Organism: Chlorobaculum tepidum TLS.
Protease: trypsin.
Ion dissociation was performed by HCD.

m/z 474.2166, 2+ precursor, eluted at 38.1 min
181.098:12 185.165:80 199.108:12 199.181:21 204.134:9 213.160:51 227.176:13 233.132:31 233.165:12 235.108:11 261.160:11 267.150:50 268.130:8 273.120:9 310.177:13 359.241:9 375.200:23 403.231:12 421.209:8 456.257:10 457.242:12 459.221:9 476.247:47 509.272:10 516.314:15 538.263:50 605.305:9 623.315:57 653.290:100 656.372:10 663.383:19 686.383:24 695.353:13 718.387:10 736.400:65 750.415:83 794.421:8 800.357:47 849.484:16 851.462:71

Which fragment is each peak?
538.263 is y4; 653.290 is y5 +D; 800.357 is y6 +F; 267.150 is a2

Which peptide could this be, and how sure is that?
FFDSFER
Confidence: 95%
Apparently also in the isolation window: VLLFTGNGK/2 at m/z 474.78, with 204.134 is y2; 213.160 is b2; 375.200 is y4; 476.247 is y5; 623.315 is y6; 736.400 is y7; 849.484 is y8